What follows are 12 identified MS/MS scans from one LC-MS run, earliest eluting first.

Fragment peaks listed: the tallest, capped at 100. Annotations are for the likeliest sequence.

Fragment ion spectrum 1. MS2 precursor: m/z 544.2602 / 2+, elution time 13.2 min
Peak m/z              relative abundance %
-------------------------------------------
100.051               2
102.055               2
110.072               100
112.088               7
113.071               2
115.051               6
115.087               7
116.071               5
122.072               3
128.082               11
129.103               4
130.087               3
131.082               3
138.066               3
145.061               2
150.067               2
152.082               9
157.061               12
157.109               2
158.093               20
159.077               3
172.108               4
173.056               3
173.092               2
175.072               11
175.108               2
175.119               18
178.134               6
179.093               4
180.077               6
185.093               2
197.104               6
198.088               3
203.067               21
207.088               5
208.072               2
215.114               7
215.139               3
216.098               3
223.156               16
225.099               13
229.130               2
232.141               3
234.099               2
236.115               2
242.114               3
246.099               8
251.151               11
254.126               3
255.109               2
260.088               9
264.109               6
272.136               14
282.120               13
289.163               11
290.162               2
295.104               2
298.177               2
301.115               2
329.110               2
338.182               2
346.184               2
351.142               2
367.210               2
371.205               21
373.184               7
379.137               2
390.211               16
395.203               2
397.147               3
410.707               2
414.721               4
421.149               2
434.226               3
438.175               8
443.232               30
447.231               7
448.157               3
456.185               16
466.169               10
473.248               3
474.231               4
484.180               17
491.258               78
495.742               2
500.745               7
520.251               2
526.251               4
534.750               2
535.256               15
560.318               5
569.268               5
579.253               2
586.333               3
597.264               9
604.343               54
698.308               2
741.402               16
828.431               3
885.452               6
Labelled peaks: H immonium = 110.072; R-NH3 immonium = 112.088; internal-GG = 115.051; internal-TG-CO = 131.082; internal-GS = 145.061; y1-H2O = 157.109; y1-NH3 = 158.093; internal-TG = 159.077; internal-DG = 173.056; a2 = 175.072; y1 = 175.119; internal-SH-CO = 197.104; internal-TGG-H2O = 198.088; b2 = 203.067; internal-SH-H2O = 207.088; y2-NH3 = 215.114; internal-IT = 215.139; internal-TGG = 216.098; internal-HI-CO = 223.156; internal-SH = 225.099; y2 = 232.141; internal-HI = 251.151; b3 = 260.088; internal-GSH-H2O = 264.109; y3-NH3 = 272.136; internal-GSH = 282.120; y3 = 289.163; b4-H2O = 329.110; internal-SHI = 338.182; y7++ = 371.205; y4-NH3 = 373.184; y4 = 390.211; internal-GSHI = 395.203; internal-DGSH = 397.147; y8++ = 414.721; y9-H2O++ = 434.226; y9++ = 443.232; a5 = 456.185; b5-H2O = 466.169; y5-H2O = 473.248; y5-NH3 = 474.231; b5 = 484.180; y5 = 491.258; y10++ = 500.745; prec-H2O++ = 535.256; a6 = 569.268; b6-H2O = 579.253; y6-H2O = 586.333; b6 = 597.264; y6 = 604.343; b7 = 698.308; y7 = 741.402; y8 = 828.431; y9 = 885.452
Candidates:
#1 SDGSHITTGGR (prob. 0.99)
Calculated mass: 1086.5054 Da | Explained intensity: 80% | Protein: Prion-like-, putative (Bma-ketn-1, A0A4E9FQM8) | Stretches of unproven order: none

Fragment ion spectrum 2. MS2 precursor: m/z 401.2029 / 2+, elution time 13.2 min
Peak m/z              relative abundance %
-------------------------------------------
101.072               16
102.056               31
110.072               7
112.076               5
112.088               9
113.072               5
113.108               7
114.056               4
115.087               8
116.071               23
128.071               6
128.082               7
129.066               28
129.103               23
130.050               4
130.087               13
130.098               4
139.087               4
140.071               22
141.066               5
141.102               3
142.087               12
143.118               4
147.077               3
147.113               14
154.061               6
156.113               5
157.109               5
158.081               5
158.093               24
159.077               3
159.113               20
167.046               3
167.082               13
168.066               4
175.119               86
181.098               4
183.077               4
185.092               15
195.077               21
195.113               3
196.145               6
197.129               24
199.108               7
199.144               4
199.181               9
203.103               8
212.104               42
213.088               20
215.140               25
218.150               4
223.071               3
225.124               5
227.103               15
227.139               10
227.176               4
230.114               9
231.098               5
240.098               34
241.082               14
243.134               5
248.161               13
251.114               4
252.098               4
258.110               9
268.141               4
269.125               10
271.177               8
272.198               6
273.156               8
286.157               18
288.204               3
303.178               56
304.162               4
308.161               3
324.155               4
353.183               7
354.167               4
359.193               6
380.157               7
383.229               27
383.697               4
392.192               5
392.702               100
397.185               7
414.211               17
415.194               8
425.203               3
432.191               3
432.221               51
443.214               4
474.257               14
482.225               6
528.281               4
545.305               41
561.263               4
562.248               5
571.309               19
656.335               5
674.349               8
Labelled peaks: a1 = 102.056; y1-H2O = 129.103; y1-NH3 = 130.087; y1 = 147.113; a2 = 203.103; b2-H2O = 213.088; b2 = 231.098; y2 = 248.161; y5++ = 286.157; y3-H2O = 359.193; b4 = 425.203; y4 = 474.257; y5 = 571.309
Candidates:
#1 ETPPETK (prob. 0.90)
Calculated mass: 800.3916 Da | Explained intensity: 15% | Protein: Lactoylglutathione lyase (Bm9083, A0A0K0JY22) | Stretches of unproven order: E1-T2

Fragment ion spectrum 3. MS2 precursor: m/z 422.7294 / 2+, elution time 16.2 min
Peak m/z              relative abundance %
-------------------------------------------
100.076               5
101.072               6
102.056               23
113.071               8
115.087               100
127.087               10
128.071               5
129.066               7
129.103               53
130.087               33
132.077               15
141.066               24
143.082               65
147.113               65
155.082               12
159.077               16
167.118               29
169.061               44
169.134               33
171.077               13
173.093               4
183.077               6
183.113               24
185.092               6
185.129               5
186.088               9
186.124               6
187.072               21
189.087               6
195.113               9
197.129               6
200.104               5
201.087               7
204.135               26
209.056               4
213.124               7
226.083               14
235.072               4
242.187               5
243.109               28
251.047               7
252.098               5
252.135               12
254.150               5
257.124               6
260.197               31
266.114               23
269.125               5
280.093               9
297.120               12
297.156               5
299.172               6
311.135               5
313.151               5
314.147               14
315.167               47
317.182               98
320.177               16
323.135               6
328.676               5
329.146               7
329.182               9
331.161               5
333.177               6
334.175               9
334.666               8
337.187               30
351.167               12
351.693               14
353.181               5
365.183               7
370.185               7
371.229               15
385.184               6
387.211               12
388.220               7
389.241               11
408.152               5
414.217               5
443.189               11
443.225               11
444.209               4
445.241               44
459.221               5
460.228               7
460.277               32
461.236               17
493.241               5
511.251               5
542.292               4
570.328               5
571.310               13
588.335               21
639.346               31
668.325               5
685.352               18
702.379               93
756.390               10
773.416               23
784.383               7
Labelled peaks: Q immonium = 101.072; E immonium = 102.056; a2 = 115.087; y1-H2O = 129.103; y1-NH3 = 130.087; b2 = 143.082; y1 = 147.113; y2-H2O = 242.187; b3 = 257.124; y2 = 260.197; internal-QAE-H2O = 311.135; internal-ANQ = 314.147; internal-QAE = 329.146; y6++ = 351.693; y3-H2O = 371.229; b4 = 385.184; y7++ = 387.211; y3 = 389.241; prec-NH3++ = 414.217; internal-NQAE = 443.189; y4 = 460.277; y5-H2O = 570.328; y5-NH3 = 571.310; y5 = 588.335; y6-NH3 = 685.352; y6 = 702.379; y7-NH3 = 756.390; y7 = 773.416
Candidates:
#1 AANQAELK (prob. 0.99)
Calculated mass: 843.4450 Da | Explained intensity: 43% | Protein: Fatty acid synthase (Bm2014, A0A4E9F532) | Stretches of unproven order: none

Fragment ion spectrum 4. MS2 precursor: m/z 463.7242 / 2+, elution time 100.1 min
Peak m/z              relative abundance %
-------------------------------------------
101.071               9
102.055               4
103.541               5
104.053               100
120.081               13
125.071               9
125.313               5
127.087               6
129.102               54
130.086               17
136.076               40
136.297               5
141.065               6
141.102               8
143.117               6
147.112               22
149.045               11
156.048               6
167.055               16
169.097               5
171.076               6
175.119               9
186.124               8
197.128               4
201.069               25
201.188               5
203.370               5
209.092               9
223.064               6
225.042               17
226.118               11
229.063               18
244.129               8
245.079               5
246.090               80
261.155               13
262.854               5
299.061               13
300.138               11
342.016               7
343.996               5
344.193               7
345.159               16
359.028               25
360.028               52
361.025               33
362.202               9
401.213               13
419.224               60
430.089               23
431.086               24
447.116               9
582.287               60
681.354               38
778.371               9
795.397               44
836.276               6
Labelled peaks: M immonium = 104.053; y1-H2O = 129.102; y1-NH3 = 130.086; Y immonium = 136.076; y1 = 147.112; b2-NH3 = 229.063; y2-NH3 = 244.129; b2 = 246.090; y2 = 261.155; y3-H2O = 344.193; b3 = 345.159; y3 = 362.202; y4-H2O = 401.213; y4 = 419.224; y5 = 582.287; y6 = 681.354; y7-NH3 = 778.371; y7 = 795.397
Candidates:
#1 MNVYGTNK (prob. 0.99)
Calculated mass: 925.4328 Da | Explained intensity: 58% | Protein: Calcium-transporting ATPase (bma-sca-1, A0A0I9R347) | Stretches of unproven order: none

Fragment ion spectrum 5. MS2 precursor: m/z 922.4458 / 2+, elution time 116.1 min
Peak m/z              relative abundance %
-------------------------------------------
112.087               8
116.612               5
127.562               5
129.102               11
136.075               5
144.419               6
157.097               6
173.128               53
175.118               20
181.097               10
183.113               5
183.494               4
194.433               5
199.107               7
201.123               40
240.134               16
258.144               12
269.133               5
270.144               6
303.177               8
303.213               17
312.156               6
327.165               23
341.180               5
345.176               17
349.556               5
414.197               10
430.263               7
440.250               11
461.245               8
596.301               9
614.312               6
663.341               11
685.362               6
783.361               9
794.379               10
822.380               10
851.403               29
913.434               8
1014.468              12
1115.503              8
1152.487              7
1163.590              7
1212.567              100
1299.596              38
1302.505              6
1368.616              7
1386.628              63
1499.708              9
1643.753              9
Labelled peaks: R-NH3 immonium = 112.087; internal-VG-CO = 129.102; Y immonium = 136.075; internal-VG = 157.097; a2 = 173.128; y1 = 175.118; internal-PT-H2O = 181.097; b2-H2O = 183.113; internal-PT = 199.107; b2 = 201.123; b3-H2O = 240.134; b3 = 258.144; b4-H2O = 327.165; b4 = 345.176; b5-H2O = 440.250; y5 = 461.245; b7-H2O = 614.312; y7 = 663.341; y8 = 794.379; y17++ = 822.380; y9 = 851.403; prec-H2O++ = 913.434; y10 = 1014.468; y11 = 1115.503; y12 = 1212.567; y13 = 1299.596; y14-H2O = 1368.616; y14 = 1386.628; y15 = 1499.708; y17 = 1643.753
Candidates:
#1 TVGSISSPTYGMTTATGGR (prob. 0.99)
Calculated mass: 1842.8782 Da | Explained intensity: 81% | Stretches of unproven order: T1-V2, A15-G18

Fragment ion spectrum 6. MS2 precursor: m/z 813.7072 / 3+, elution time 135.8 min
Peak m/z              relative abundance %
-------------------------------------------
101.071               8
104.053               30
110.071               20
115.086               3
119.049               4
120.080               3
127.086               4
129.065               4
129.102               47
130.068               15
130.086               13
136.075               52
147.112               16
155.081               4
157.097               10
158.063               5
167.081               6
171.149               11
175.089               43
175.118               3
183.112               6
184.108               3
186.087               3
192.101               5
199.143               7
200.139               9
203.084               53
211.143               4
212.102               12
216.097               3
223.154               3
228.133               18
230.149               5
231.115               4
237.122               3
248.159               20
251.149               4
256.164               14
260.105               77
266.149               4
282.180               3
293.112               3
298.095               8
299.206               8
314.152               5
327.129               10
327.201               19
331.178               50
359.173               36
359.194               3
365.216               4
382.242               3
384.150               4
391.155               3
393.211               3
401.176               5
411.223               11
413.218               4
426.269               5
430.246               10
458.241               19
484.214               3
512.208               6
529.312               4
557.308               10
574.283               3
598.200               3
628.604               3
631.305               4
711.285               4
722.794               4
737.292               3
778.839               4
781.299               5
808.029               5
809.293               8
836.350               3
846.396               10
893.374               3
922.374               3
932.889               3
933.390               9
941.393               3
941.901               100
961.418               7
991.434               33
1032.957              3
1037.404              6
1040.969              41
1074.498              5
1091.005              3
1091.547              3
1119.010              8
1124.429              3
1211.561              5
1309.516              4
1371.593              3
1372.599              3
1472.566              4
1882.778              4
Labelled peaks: Q immonium = 101.071; M immonium = 104.053; H immonium = 110.071; internal-AG = 129.065; y1-H2O = 129.102; y1-NH3 = 130.086; Y immonium = 136.075; y1 = 147.112; internal-GV = 157.097; internal-VV-CO = 171.149; a2 = 175.089; internal-PN-CO = 184.108; internal-GQ = 186.087; internal-VV = 199.143; b2 = 203.084; internal-PN = 212.102; internal-SQ = 216.097; internal-HL-CO = 223.154; internal-AGV = 228.133; y2-H2O = 230.149; y2 = 248.159; internal-HL = 251.149; internal-GVV = 256.164; b3 = 260.105; internal-C[Carbamidomethyl]H = 298.095; internal-PND = 327.129; internal-AGVV = 327.201; a4 = 331.178; b4 = 359.173; internal-GYY = 384.150; y3-H2O = 393.211; y3 = 411.223; a5 = 430.246; b5 = 458.241; internal-QGYY = 512.208; a6 = 529.312; b6 = 557.308; y4 = 574.283; y5 = 631.305; y13++ = 778.839; prec-NH3+++ = 808.029; y14++ = 836.350; y7 = 846.396; y15++ = 893.374; y16-H2O++ = 932.889; y16-NH3++ = 933.390; y16++ = 941.901; y8 = 961.418; y17++ = 991.434; y18++ = 1040.969; y9 = 1074.498; y20++ = 1119.010; y10 = 1211.561; y11 = 1371.593; y11 isotope = 1372.599; y16 = 1882.778
Candidates:
#1 MAGVVVPNDGQC[Carbamidomethyl]HLDSQGYYTK (prob. 0.99)
Calculated mass: 2438.0995 Da | Explained intensity: 83% | Protein: Integrin beta (bma-pat-3, A0A0K0JT35) | Stretches of unproven order: M1-A2, G10-Q11, S16-Q17

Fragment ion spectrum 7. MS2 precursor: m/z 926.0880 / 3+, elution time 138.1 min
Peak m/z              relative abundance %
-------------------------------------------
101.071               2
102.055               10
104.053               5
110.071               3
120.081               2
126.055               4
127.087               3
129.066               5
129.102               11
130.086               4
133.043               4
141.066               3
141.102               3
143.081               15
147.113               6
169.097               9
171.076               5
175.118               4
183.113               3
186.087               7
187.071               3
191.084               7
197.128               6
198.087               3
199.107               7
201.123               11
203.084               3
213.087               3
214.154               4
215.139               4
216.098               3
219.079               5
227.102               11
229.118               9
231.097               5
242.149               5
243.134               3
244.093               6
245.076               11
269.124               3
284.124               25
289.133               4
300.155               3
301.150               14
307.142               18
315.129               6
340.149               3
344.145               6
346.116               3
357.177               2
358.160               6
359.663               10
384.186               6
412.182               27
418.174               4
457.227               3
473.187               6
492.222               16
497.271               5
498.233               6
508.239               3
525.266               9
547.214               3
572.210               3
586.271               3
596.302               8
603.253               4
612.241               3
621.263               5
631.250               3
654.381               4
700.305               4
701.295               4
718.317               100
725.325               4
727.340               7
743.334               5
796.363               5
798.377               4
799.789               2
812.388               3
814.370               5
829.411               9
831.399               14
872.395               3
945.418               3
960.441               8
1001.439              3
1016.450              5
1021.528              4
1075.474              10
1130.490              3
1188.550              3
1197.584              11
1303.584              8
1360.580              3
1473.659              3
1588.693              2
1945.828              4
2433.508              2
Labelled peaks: Q immonium = 101.071; E immonium = 102.055; M immonium = 104.053; y1-H2O = 129.102; y1-NH3 = 130.086; C(cam) immonium = 133.043; internal-PA-CO = 141.102; y1 = 147.113; internal-PA = 169.097; internal-AN = 186.087; internal-AD = 187.071; a2 = 191.084; internal-NT-H2O = 198.087; internal-PE-CO = 199.107; internal-ID-CO = 201.123; internal-AM = 203.084; internal-TE-H2O = 213.087; internal-QL-CO = 214.154; internal-EI-CO = 215.139; internal-NT = 216.098; b2 = 219.079; internal-PE = 227.102; internal-ID = 229.118; internal-TE = 231.097; internal-QL = 242.149; internal-EI = 243.134; internal-DQ = 244.093; internal-DE = 245.076; internal-PAD = 284.124; y2-H2O = 289.133; y2 = 307.142; internal-ADQ = 315.129; internal-EID-H2O = 340.149; internal-DLD = 344.145; internal-GQC[Carbamidomethyl] = 346.116; internal-DQL = 357.177; internal-EID = 358.160; y6++ = 359.663; internal-PADQ = 412.182; y3-NH3 = 418.174; internal-IDLD = 457.227; internal-DLDE = 473.187; y4 = 492.222; internal-PADQL = 525.266; internal-PEGQC[Carbamidomethyl] = 572.210; y10-NH3++ = 586.271; internal-PADQLA = 596.302; y5-H2O = 603.253; b6-H2O = 612.241; y5 = 621.263; y6-H2O = 700.305; y6-NH3 = 701.295; y6 = 718.317; b7-H2O = 725.325; b7 = 743.334; b8-H2O = 796.363; b8 = 814.370; y7 = 831.399; y15-NH3++ = 872.395; b9 = 945.418; y8 = 960.441; b10 = 1016.450; y9 = 1075.474; b11 = 1130.490; y10 = 1188.550; y11 = 1303.584; b13 = 1360.580; b14 = 1473.659; b15 = 1588.693; b18 = 1945.828
Candidates:
#1 SMPADQLAMANTEIDLDEIPEGQC[Carbamidomethyl]K (prob. 0.99)
Calculated mass: 2775.2401 Da | Explained intensity: 78% | Protein: Cytochrome b-c1 complex subunit Rieske, mitochondrial (bma-isp-1.2, A0A0J9Y0K8) | Stretches of unproven order: S1-M2, P3-L7, T12-E13, G22-Q23

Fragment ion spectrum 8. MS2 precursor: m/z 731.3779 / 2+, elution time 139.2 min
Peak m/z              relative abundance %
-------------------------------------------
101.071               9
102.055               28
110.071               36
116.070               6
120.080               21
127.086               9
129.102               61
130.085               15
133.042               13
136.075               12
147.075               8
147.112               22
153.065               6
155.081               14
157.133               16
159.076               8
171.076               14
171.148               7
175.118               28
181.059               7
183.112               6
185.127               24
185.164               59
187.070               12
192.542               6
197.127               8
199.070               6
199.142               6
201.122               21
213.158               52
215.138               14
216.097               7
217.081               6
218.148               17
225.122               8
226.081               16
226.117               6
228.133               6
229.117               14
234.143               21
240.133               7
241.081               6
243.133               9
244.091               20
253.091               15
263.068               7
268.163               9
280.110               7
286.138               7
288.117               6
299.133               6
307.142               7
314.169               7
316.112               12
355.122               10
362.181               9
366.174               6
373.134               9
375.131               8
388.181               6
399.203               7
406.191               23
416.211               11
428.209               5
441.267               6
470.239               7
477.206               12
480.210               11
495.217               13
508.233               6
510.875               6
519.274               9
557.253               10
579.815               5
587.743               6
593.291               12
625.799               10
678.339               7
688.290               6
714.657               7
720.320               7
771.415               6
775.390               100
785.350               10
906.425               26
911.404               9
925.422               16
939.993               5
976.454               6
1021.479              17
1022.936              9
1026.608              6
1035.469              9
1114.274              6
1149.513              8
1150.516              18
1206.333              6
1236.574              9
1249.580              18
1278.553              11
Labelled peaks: E immonium = 102.055; y1-H2O = 129.102; y1-NH3 = 130.085; y1 = 147.112; a2 = 185.164; y2-NH3 = 201.122; b2 = 213.158; y2 = 218.148; internal-VEG = 286.138; internal-EGE = 316.112; y4-CH4SO = 416.211; b4 = 441.267; y4 = 480.210; y5 = 593.291; y7-CH4SO = 771.415; y9 = 1021.479; y10 = 1150.516; y11 = 1249.580
Candidates:
#1 LVVEGEELIM[Oxidation]DAK (prob. 0.99)
Calculated mass: 1460.7432 Da | Explained intensity: 30% | Stretches of unproven order: L1-V2, G5-L8, M10-D11
Probable second peptide in the scan: EIHDITTDLNESSM[Oxidation]AIGDSK [z=3] - y2 = 234.143; b2 = 243.133; y4 = 406.191; b4 = 495.217; y5 = 519.274; y9 = 911.404; b8 = 925.422

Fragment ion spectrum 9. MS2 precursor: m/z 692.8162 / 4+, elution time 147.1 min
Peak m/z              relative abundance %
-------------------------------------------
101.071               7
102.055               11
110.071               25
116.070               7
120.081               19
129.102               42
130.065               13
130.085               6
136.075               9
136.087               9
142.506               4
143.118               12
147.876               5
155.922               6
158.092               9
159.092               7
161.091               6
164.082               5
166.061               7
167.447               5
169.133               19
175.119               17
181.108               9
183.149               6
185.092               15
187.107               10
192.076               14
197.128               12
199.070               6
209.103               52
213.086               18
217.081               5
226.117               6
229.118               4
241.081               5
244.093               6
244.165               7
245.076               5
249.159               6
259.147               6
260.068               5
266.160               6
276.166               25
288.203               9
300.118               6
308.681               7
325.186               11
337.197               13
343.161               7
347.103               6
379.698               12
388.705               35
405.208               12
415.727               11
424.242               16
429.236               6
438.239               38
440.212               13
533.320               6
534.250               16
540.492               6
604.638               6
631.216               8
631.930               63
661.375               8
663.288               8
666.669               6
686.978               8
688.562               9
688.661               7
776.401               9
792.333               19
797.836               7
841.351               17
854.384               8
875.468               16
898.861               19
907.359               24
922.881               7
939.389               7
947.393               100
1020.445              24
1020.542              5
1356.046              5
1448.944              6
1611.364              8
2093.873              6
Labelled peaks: Q immonium = 101.071; E immonium = 102.055; H immonium = 110.071; y1-NH3 = 158.092; internal-PV-CO = 169.133; y1 = 175.119; a2 = 181.108; internal-PD-CO = 185.092; internal-PV = 197.128; internal-TD-H2O = 199.070; b2 = 209.103; internal-PD = 213.086; internal-TD = 217.081; internal-LD = 229.118; internal-QD = 244.093; internal-DE = 245.076; internal-HK = 266.160; y2 = 276.166; internal-PDS = 300.118; internal-PVQ = 325.186; b3 = 337.197; internal-VQD = 343.161; b7-H2O++ = 379.698; b7++ = 388.705; y3 = 405.208; b8-H2O++ = 429.236; b8++ = 438.239; internal-PVQD = 440.212; b5 = 533.320; y4 = 534.250; internal-PDSTDD = 631.216; y16+++ = 631.930; b6 = 661.375; y5 = 663.288; prec-NH3++++ = 688.562; b7 = 776.401; y6 = 792.333; y13++ = 797.836; y14++ = 841.351; b8 = 875.468; y15++ = 898.861; y7 = 907.359; y16++ = 947.393; y8 = 1020.445
Candidates:
#1 AHKPVQDVPDSTDDDKLDEEEETR (prob. 0.99)
Calculated mass: 2767.2420 Da | Explained intensity: 68% | Protein: Bm4944, isoform e (Bm4944, A0A0J9XV57) | Stretches of unproven order: A1-H2, P4-V5, T12-K16

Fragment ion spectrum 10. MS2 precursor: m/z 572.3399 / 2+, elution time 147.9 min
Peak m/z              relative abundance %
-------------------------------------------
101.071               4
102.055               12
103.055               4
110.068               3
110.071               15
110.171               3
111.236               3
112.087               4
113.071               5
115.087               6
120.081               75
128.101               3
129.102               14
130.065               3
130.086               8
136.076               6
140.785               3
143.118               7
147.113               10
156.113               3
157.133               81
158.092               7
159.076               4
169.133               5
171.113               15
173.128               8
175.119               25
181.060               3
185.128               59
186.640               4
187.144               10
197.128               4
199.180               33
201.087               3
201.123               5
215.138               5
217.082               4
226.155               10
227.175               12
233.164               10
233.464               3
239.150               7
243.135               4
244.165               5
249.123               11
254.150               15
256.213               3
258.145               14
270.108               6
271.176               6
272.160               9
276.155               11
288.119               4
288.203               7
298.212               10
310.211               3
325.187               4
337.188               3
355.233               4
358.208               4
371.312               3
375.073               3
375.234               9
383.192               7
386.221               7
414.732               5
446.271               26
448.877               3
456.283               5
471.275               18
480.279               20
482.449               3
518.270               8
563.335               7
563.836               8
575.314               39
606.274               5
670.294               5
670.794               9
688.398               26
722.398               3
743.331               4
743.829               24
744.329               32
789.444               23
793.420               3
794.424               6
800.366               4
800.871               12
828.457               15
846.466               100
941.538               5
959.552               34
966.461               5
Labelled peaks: E immonium = 102.055; R-NH3 immonium = 112.087; internal-IG-CO = 143.118; a2 = 157.133; y1-NH3 = 158.092; internal-GT = 159.076; internal-IG = 171.113; internal-SI-CO = 173.128; y1 = 175.119; b2 = 185.128; internal-TI-CO = 187.144; internal-TI-H2O = 197.128; internal-LI-CO = 199.180; internal-EA = 201.087; internal-SI = 201.123; internal-TI = 215.138; internal-LI = 227.175; internal-IE = 243.135; internal-IGT-H2O = 254.150; internal-EAS-H2O = 270.108; y2-NH3 = 271.176; internal-IGT = 272.160; internal-EAS = 288.119; y2 = 288.203; b3 = 298.212; b4 = 355.233; y3-NH3 = 358.208; y3 = 375.234; y7-H2O++ = 386.221; y8-H2O++ = 414.732; y4 = 446.271; b5 = 456.283; y9-H2O++ = 471.275; y9++ = 480.279; prec-H2O++ = 563.335; prec-H2O++ isotope = 563.836; y5 = 575.314; y6 = 688.398; y7 = 789.444; y8-H2O = 828.457; y8 = 846.466; y9-H2O = 941.538; y9 = 959.552
Candidates:
#1 ALIGTIEASIR (prob. 0.99)
Calculated mass: 1142.6659 Da | Explained intensity: 64% | Protein: BMA-TLN-1, isoform a (bma-tln-1, A0A0J9Y905) | Stretches of unproven order: A1-L2

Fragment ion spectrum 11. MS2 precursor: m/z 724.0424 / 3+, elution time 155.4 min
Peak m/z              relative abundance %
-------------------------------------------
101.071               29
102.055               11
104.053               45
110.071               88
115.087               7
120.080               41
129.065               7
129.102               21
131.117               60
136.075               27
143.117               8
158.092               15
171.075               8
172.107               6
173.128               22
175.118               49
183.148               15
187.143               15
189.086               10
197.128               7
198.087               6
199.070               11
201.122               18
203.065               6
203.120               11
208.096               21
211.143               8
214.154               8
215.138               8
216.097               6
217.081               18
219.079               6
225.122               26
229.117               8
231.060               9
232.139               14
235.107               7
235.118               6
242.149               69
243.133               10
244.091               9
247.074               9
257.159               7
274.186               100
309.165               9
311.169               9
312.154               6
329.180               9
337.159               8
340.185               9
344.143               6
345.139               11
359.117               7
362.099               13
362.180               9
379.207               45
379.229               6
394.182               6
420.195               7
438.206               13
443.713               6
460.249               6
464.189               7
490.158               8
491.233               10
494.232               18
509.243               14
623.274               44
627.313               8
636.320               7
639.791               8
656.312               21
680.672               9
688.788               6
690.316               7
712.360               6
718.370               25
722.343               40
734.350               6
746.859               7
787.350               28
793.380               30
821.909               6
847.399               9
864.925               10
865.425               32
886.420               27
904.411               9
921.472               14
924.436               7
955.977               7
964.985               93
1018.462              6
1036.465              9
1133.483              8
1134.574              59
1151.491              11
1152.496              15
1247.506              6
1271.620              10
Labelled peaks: Q immonium = 101.071; E immonium = 102.055; H immonium = 110.071; Y immonium = 136.075; y1-NH3 = 158.092; y1 = 175.118; a2 = 214.154; b2-NH3 = 225.122; b2 = 242.149; y2-NH3 = 257.159; y2 = 274.186; b3-H2O = 311.169; b3-NH3 = 312.154; b3 = 329.180; internal-PLE = 340.185; internal-SEQ = 345.139; internal-QLH = 379.207; y4 = 460.249; y11-H2O++ = 627.313; y11++ = 636.320; prec-NH3+++ = 718.370; y15++ = 864.925; y16++ = 921.472; y8 = 924.436; y17-H2O++ = 955.977; y17++ = 964.985; y10 = 1134.574; y11 = 1271.620
Candidates:
#1 LQSLSEQLHPLETAYADVR (prob. 0.99)
Calculated mass: 2169.1066 Da | Explained intensity: 44% | Stretches of unproven order: L1-Q2, S5-L8, P10-L11, E12-Y15, A16-D17

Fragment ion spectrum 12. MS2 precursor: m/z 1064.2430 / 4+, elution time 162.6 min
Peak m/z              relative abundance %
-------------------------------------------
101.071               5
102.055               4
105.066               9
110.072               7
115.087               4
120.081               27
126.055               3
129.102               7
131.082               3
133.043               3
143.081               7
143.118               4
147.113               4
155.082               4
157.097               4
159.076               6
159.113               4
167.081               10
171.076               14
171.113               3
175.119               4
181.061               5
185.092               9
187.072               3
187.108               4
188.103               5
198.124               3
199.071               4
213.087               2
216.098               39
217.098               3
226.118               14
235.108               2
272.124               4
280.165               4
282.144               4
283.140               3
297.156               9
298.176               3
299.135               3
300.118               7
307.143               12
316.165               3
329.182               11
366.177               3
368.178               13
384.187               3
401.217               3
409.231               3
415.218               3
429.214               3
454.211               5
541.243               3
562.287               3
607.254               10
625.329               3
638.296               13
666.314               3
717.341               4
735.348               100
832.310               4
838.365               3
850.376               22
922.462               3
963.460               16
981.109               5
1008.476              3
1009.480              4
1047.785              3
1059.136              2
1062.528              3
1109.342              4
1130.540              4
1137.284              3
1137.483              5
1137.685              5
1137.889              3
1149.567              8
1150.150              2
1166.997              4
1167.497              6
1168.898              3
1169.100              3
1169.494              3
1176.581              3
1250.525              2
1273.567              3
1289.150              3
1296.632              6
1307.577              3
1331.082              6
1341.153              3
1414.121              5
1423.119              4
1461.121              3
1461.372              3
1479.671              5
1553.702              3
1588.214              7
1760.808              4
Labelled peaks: Q immonium = 101.071; E immonium = 102.055; F immonium = 120.081; y1-H2O = 129.102; internal-AS-CO = 131.082; C(cam) immonium = 133.043; y1 = 147.113; internal-PS-CO = 157.097; internal-AS = 159.076; internal-SV-CO = 159.113; internal-PS-H2O = 167.081; internal-PS = 185.092; internal-SV = 187.108; a2 = 188.103; internal-PQ-CO = 198.124; b2-NH3 = 199.071; internal-DP = 213.087; b2 = 216.098; internal-FS-H2O = 217.098; internal-PQ = 226.118; internal-FS = 235.108; internal-PSI-H2O = 280.165; internal-PPS = 282.144; internal-PQA = 297.156; internal-PSI = 298.176; internal-DPS = 300.118; y2 = 307.143; b3 = 329.182; y6++ = 368.178; internal-PQAS = 384.187; internal-TGNK = 401.217; internal-SVLD = 415.218; internal-PPSF = 429.214; y3 = 454.211; y4 = 541.243; b6 = 625.329; y5 = 638.296; y6-H2O = 717.341; y6 = 735.348; y7 = 850.376; y8 = 963.460; y9 = 1062.528; y10 = 1149.567; b12 = 1273.567; y11 = 1296.632; b25++ = 1331.082; b27-H2O++ = 1414.121; b27++ = 1423.119; b28++ = 1479.671; b30-NH3++ = 1588.214
Candidates:
#1 SQLPQASMSDDITTGNKLENQGDDDPSIFSVLDPPSFC[Carbamidomethyl]K (prob. 0.90)
Calculated mass: 4252.9416 Da | Explained intensity: 69% | Protein: Bm12956 (Bm12956, A0A0K0IWE1) | Stretches of unproven order: S1-Q2, P4-A6, S7-I12, T13-D25, P26-S27

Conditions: The sample was prepared from Brugia malayi. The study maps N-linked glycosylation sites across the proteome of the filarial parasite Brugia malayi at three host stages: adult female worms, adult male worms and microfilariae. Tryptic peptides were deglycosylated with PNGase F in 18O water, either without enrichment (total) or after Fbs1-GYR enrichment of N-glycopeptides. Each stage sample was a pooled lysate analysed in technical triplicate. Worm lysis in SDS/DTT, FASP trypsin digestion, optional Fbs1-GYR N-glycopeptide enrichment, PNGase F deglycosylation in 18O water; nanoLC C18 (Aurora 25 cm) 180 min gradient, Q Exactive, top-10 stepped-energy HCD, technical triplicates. Conditions of this sample: material: whole worms; time: adult male; treatment: PNGase F deglycosylation in 18O water; extract: total tryptic peptides (no enrichment). The proteins were cleaved with trypsin. MS instrument: Q Exactive.